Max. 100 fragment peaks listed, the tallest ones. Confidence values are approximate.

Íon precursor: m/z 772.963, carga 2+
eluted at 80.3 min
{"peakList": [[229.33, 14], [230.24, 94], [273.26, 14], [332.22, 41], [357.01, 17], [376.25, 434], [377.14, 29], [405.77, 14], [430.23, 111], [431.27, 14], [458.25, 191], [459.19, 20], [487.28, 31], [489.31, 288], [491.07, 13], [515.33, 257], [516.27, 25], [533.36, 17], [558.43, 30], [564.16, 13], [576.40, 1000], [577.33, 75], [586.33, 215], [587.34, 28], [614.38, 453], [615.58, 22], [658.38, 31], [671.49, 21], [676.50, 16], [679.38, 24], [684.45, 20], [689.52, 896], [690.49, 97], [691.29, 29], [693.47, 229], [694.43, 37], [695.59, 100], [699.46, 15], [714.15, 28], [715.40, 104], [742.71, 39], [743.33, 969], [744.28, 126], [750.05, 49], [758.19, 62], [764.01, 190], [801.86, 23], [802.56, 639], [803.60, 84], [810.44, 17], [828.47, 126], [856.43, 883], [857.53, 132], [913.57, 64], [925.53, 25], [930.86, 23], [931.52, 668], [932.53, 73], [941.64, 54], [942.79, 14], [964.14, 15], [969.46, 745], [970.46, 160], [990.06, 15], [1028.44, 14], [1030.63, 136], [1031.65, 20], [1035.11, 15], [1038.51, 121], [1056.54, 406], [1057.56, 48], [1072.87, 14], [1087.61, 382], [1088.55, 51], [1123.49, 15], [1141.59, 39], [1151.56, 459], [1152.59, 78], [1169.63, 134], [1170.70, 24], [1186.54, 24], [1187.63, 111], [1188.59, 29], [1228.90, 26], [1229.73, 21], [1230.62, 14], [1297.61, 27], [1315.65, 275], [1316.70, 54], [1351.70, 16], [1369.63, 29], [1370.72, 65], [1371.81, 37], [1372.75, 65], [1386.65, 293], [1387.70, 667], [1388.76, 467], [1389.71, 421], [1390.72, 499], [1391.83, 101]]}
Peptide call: [TMT6plex]-C[Nethylmaleimide]GVEIISLK[TMT6plex]
Assignment confidence: confident, 99%
Molecular formula: C64[13C]8H123N13[15N]2O19S
Matched intensity: 71%
Species: Mus musculus
Neutral mass: 1543.911 Da
Order not fixed by the main ion series: none
Ions assigned: 376.25 = y1, 377.14 = y1 13C, 430.23 = a1, 458.25 = b1, 459.19 = b1 13C, 487.28 = a2, 489.31 = y2, 515.33 = b2, 516.27 = b2 13C, 558.43 = y3-H2O, 576.40 = y3, 577.33 = y3 13C, 586.33 = a3, 614.38 = b3, 615.58 = b3 13C, 671.49 = y4-H2O, 689.52 = y4, 690.49 = y4 13C, 743.33 = b4, 744.28 = b4 13C, 764.01 = prec-H2O++, 802.56 = y5, 803.60 = y5 13C, 828.47 = a5, 856.43 = b5, 857.53 = b5 13C, 913.57 = y6-H2O, 931.52 = y6, 932.53 = y6 13C, 969.46 = b6, 970.46 = b6 13C, 1030.63 = y7, 1031.65 = y7 13C, 1038.51 = b7-H2O, 1056.54 = b7, 1057.56 = b7 13C, 1087.61 = y8, 1088.55 = y8 13C, 1141.59 = a8, 1151.56 = b8-H2O, 1152.59 = b8-H2O 13C, 1169.63 = b8, 1170.70 = b8 13C

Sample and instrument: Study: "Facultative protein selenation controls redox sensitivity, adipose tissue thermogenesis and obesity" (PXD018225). organism=Mus musculus. Enzyme: trypsin. Mass spectrometer: LTQ Orbitrap Velos. Fragmentation method: CID. MS2 resolution: low (0.5 m/z tolerance).